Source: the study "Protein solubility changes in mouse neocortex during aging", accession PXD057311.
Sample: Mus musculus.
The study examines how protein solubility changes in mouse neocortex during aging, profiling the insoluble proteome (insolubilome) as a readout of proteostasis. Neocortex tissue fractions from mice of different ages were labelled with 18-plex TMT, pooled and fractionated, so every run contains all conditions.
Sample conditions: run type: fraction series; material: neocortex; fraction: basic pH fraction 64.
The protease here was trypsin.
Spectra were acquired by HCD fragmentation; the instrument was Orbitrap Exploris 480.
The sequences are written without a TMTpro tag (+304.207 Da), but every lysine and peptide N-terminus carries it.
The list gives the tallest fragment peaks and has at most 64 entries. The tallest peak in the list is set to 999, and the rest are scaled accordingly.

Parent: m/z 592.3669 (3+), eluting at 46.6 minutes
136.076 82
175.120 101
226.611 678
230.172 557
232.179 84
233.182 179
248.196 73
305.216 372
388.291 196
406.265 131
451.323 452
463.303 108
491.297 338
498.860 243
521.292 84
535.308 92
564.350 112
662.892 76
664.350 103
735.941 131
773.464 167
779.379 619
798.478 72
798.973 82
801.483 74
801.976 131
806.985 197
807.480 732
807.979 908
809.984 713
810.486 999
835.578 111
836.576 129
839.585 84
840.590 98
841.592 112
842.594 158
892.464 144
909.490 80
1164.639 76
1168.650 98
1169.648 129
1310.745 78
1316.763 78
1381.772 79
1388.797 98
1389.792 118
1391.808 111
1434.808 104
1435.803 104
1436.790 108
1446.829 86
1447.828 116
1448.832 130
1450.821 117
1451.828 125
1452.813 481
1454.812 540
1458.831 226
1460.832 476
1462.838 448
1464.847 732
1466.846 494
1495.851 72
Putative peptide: TEEDIKK
Confidence in the match: fair
Alternatives: TEEDLKK, speculative
The I/L forms fit the peaks equally well.
Neutral mass: 1774.079 Da
Annotation, taking the likeliest candidate: y1 at 451.323; y3²⁺ at 498.860; b1 at 406.265; b2 at 535.308; b3 at 664.350; b4 at 779.379; b5 at 892.464; b6²⁺ at 662.892; tag ion at 305.216